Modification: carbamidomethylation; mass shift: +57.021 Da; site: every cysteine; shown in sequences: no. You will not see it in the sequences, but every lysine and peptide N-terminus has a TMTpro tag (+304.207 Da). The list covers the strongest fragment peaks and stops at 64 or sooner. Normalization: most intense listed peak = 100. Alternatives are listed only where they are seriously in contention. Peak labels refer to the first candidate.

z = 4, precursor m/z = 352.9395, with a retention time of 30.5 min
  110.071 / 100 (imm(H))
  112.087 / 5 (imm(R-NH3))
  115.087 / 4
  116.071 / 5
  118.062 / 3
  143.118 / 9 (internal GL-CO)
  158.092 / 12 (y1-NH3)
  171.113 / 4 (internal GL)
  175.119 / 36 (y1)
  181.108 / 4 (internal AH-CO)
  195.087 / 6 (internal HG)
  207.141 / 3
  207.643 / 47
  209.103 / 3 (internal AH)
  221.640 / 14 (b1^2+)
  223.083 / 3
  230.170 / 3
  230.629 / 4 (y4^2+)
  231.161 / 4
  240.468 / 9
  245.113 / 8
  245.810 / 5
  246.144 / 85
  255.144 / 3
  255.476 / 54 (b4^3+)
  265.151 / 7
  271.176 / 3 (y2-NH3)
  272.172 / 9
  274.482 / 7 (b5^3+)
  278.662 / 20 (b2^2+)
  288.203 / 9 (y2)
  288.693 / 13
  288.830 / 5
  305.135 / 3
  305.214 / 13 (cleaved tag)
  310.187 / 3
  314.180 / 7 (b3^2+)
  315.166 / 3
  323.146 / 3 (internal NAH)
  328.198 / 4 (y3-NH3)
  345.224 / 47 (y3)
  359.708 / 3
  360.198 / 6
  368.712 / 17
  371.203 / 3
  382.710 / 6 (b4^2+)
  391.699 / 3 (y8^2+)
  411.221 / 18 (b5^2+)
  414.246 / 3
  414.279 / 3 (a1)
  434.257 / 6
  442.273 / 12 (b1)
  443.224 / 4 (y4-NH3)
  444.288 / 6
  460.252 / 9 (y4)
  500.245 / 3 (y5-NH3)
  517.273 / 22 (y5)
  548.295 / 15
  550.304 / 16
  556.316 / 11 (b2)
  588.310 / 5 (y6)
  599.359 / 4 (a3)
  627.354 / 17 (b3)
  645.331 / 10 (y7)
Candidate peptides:
- HNAHGAGN[+0.9840]GLR, confident
Formula: C52[13C]7H94N20[15N]2O18 | Monoisotopic mass: 1407.7292 Da | Precursor error: -0.2 ppm | Share of listed intensity explained: 62% | Bond coverage: 10 of 10 | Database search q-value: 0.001 | From protein: Protein phosphatase 1B (PPM1B, O75688) | Residues: 13-23 | Taxon: Homo sapiens | Order not shown by the fragments: none

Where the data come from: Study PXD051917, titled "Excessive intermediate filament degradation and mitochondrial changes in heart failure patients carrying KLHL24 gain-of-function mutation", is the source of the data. The sample derives from Homo sapiens. Digestion protease: trypsin. Acquisition: HCD on Orbitrap Exploris 480.